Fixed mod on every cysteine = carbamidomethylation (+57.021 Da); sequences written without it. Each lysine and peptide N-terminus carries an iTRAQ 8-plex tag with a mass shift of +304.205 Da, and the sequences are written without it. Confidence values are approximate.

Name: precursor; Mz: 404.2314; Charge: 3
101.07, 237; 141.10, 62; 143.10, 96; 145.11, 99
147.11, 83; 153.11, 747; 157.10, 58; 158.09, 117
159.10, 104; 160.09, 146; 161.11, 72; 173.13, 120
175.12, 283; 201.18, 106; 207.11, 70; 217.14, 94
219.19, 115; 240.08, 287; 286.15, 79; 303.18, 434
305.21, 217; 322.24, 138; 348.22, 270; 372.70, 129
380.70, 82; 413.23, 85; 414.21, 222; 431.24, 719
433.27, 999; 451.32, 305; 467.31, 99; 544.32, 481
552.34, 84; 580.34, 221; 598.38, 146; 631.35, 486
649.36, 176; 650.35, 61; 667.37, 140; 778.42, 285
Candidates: {"QFSLQGAR": "99%"}
Theoretical neutral mass: 1209.6773 Da; Precursor error: -4.0 ppm; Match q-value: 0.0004; Protein match: Uncharacterized protein (PTTT1_LOCUS5717, A0A8J9SW73); Residues: 22-29; Measured neutral mass: 1209.672 Da; Order not shown by the fragments: G6-A7
Peak assignments: imm Q = 101.07 | y1-NH3 = 158.09 | y1 = 175.12 | y3-NH3 = 286.15 | y3 = 303.18 | intact tag = 305.21 | y4-H2O = 413.23 | y4-NH3 = 414.21 | y4 = 431.24 | b1 = 433.27 | y5 = 544.32 | a2 = 552.34 | b2 = 580.34 | y6 = 631.35 | b3-H2O = 649.36 | b3-NH3 = 650.35 | b3 = 667.37 | y7 = 778.42

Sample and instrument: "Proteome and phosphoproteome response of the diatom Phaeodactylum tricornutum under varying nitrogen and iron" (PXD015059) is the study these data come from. Species sampled: Phaeodactylum tricornutum. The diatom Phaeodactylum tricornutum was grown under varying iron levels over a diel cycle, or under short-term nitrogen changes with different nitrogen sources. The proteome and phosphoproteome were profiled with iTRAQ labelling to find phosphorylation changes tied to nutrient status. Trypsin digestion, iTRAQ 8-plex labelling, fractionation, IMAC phosphopeptide enrichment for phospho runs, LC-MS/MS on LTQ Orbitrap Velos or Velos Pro. Recorded for this sample: material: cells. Proteins were proteolysed with trypsin. Spectra from LTQ Orbitrap Velos.